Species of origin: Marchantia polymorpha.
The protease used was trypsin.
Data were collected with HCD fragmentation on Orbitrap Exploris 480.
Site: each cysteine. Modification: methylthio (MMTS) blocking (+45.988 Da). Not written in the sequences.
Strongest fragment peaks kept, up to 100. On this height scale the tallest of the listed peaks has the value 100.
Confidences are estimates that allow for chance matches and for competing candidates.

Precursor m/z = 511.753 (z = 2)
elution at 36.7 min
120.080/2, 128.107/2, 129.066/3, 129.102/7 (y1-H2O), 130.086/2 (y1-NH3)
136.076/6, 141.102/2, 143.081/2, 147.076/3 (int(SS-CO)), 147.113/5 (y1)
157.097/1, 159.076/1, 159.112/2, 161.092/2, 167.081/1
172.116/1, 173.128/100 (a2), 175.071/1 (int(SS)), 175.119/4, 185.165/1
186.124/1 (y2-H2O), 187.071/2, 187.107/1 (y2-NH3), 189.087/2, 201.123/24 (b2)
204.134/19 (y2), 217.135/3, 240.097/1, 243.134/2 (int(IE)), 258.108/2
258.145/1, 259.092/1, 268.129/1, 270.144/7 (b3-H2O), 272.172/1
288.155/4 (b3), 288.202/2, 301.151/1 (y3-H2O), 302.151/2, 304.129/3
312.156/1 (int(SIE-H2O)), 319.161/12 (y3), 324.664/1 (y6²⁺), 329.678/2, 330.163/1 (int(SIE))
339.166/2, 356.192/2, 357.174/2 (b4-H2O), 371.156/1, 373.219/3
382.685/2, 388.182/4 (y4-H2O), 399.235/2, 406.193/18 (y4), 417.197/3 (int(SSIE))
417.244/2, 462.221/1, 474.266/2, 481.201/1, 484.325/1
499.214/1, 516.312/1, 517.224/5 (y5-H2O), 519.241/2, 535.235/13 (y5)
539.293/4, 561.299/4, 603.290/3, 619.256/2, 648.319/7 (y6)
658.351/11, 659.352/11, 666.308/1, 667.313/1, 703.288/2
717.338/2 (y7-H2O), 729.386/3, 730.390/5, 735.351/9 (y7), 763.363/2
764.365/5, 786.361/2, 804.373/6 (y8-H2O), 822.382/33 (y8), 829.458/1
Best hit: SLSSIESN(deam)GK
Match confidence: almost certain, 99%
Alternatives: none
Calculated monoisotopic mass: 1021.4928 Da; Explained intensity: 68%; Cleavages seen: 8 of 9; Neutral mass: 1021.491 Da